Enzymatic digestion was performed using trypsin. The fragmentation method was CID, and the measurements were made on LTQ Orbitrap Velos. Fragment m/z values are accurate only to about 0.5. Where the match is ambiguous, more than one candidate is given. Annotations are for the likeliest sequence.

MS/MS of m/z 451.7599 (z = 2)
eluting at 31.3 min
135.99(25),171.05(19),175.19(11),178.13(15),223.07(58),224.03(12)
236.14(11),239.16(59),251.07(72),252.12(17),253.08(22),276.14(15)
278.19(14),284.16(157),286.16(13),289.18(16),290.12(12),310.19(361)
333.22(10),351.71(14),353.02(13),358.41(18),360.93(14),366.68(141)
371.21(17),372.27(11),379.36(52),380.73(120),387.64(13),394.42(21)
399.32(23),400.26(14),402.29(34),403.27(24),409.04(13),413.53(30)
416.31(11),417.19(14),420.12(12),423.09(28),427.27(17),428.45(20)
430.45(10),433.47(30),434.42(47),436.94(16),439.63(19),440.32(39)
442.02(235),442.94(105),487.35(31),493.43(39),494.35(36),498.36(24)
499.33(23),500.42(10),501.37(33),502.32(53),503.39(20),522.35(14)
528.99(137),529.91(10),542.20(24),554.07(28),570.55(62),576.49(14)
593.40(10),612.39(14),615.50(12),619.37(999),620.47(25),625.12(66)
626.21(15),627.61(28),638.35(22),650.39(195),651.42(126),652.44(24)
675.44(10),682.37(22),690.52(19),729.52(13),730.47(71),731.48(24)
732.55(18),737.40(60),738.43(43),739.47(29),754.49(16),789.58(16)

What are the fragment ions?
y3+ at 423.09; y5+ at 619.37; y5++ at 310.19; y6++ at 366.68; b3+ at 284.16; y5+ isotope at 620.47

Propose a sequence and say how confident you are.
LGIPVM(+15.99)TR [0.99]

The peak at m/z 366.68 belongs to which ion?
The annotation at m/z 366.68 is y6++, which stands for the last 6 residues (IPVMTR), charge 2+.